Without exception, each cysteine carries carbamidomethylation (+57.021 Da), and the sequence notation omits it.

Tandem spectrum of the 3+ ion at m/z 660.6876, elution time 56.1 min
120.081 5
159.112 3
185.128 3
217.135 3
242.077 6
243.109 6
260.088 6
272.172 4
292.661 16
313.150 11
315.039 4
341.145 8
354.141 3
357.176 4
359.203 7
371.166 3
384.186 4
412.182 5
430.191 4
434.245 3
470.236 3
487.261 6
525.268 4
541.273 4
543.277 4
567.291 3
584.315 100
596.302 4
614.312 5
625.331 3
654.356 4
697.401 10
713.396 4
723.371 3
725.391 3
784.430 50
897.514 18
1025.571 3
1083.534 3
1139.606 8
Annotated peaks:
272.172,y2 +PR
359.203,y3 +S
487.261,y4 +Q
584.315,y5 +P
292.661,y5++
697.401,y6 +I
784.430,y7 +S
897.514,y8 +L
1025.571,y9 +Q
1139.606,y10 +N
260.088,b3 +GDS
430.191,b5 +VA
543.277,b6 +L
614.312,b7 +A
1083.534,b11
470.236,y4-NH3
567.291,y5-NH3
625.331,y11-H2O++
242.077,b3-H2O
341.145,b4-H2O
412.182,b5-H2O
525.268,b6-H2O
596.302,b7-H2O
185.128,int. AL
243.109,int. QN
313.150,int. PQS
371.166,int. QNQ
Interpretation: GDSVALAVQNQLSIPQSPR (99%)
Modifications: none
Chemical formula: C84H142N26O29
Precursor mass error: -1.3 ppm
Bonds covered: 13 of 18
Protein's organism: Homo sapiens
Observed mass: 1979.041 Da

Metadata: The sample was sourced from Homo sapiens. Protease used: trypsin. The fragments were produced by HCD.